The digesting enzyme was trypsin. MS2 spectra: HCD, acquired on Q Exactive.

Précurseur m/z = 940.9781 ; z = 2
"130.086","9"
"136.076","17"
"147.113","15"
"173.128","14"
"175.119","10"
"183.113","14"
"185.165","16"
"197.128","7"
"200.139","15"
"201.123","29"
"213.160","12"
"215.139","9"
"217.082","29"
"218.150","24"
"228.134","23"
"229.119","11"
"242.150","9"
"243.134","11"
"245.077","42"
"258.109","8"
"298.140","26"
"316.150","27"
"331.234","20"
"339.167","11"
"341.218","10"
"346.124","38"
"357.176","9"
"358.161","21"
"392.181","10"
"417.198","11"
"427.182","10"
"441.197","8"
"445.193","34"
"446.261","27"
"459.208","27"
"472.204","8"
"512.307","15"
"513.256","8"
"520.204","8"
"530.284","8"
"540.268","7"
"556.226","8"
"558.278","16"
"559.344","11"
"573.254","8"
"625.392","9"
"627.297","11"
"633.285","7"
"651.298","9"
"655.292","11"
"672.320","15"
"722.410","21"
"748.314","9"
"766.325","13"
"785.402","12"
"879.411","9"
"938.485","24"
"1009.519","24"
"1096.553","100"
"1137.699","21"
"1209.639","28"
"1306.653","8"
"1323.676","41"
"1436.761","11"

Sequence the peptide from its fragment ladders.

The uncharged mass of the precursor at m/z 940.9781 (2+) is 1879.942 Da.

y ladder, read from the C-terminal end, beginning with water plus a proton (19.018):
y1 147.113: +128.095 = K
y2 218.150: +71.037 = A
y3 331.234: +113.084 = L/I
y4 446.261: +115.027 = D
y5 559.344: +113.083 = L/I
y6 722.410: +163.066 = Y
y8 938.485: +216.075 = a gap consistent with D + T, or E + S
y9 1009.519: +71.034 = A
y10 1096.553: +87.034 = S
y11 1209.639: +113.086 = L/I
y12 1323.676: +114.037 = N
y13 1436.761: +113.085 = L/I
Remainder from the last y ion to MH+: 444.19 = a gap, not read here

b ions, from the N-terminus, starting at a proton (1.007):
b2 201.123: +200.116 = a gap consistent with L/I + S, or T + V
b3 316.150: +115.027 = D
b4 445.193: +129.043 = E
b5 558.278: +113.085 = L/I
b6 672.320: +114.042 = N
b7 785.402: +113.082 = L/I

Combined: <gap 200.116>DELNLSA<gap 216.075>YLDLAK. These steps give only the mass of each gap. L is written for L/I.

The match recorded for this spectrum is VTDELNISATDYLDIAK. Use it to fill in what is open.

VT accounts for the 200.116 gap (calc. 200.116).
TD accounts for the 216.075 gap (calc. 216.075).
Total: 1879.941 Da calculated, 1879.942 Da from the precursor.

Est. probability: 0.99
Peak labels:
y1-17	130.086
immonium Y	136.076
y1	147.113
a2	173.128
b2-18	183.113
y2-18	200.139
b2	201.123
internal EL-28	215.139
internal TD	217.082
y2	218.150
internal LN	228.134
internal LD	229.119
internal EL	243.134
internal DE	245.077
b3-18	298.140
b3	316.150
y3	331.234
internal ELN-18	339.167
internal LNI	341.218
internal TDE	346.124
internal ELN	357.176
internal DEL	358.161
internal DYL	392.181
a4	417.198
b4-18	427.182
b4	445.193
y4	446.261
internal TDEL	459.208
internal DELN	472.204
a5	530.284
b5-18	540.268
b5	558.278
y5	559.344
b6-17	655.292
b6	672.320
y6	722.410
b7	785.402
y8	938.485
y9	1009.519
y10	1096.553
y11	1209.639
y12-17	1306.653
y12	1323.676
y13	1436.761